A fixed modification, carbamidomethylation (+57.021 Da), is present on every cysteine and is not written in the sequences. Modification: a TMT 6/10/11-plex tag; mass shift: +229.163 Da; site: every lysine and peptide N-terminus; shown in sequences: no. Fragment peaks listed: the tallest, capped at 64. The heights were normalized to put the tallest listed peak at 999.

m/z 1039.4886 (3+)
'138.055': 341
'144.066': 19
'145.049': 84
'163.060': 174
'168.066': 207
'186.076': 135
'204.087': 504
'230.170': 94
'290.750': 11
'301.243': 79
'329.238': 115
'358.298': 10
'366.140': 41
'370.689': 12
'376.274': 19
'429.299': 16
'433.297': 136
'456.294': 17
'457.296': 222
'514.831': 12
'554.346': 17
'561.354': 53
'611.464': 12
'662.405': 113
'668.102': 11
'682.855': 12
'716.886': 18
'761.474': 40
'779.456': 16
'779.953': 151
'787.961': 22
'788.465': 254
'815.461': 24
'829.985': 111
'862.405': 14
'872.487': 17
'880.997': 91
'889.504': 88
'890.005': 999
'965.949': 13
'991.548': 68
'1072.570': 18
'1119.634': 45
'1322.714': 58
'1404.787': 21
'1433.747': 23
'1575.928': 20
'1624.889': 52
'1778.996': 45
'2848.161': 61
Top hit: VQPFN[Glycan:HexNAc2Hex7]VTQGK
Reliability: fairly high
Modified residues: an N-glycan of composition HexNAc2Hex7 on N5
Formula: C124[13C]8H216N18[15N]2O64
Precursor error: -1.0 ppm
Share of listed intensity explained: 77%
Source protein: Lysosome-associated membrane glycoprotein 2 (LAMP2, P13473)
Residues: 352-361
Protein's organism: Homo sapiens
Observed mass: 3115.444 Da
Residues whose order the peaks leave open: F4-N5
Interpreted peaks:
* 890.005 = Y1++
* 204.087 = HexNAc
* 138.055 = HexNAc fragment
* 788.465 = Y0++
* 457.296 = b2
* 168.066 = HexNAc-2H2O
* 433.297 = y2
* 186.076 = HexNAc-H2O
* 329.238 = b1
* 662.405 = y4
* 230.170 = whole tag
* 301.243 = a1
* 991.548 = Y2++
* 561.354 = y3
* 1119.634 = y8
* 1778.996 = Y1
* 366.140 = HexHexNAc
* 761.474 = y5
* 815.461 = b5
* 1575.928 = Y0
* 144.066 = HexNAc fragment
* 376.274 = y1
* 1072.570 = Y3++
* 554.346 = b3
* 429.299 = a2

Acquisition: This sample is of Homo sapiens origin. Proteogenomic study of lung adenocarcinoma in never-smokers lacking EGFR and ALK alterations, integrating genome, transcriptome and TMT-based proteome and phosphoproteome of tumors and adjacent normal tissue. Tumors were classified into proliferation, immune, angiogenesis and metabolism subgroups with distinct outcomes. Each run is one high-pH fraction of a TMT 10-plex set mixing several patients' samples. Experimental condition: material: lung tissue; clinical group: never-smoker lung adenocarcinoma without EGFR or ALK alteration; extract: tryptic peptides, high-pH reversed-phase fraction, global proteome; fraction: 8. Proteins were digested with trypsin. Spectra were recorded on Q Exactive using HCD fragmentation.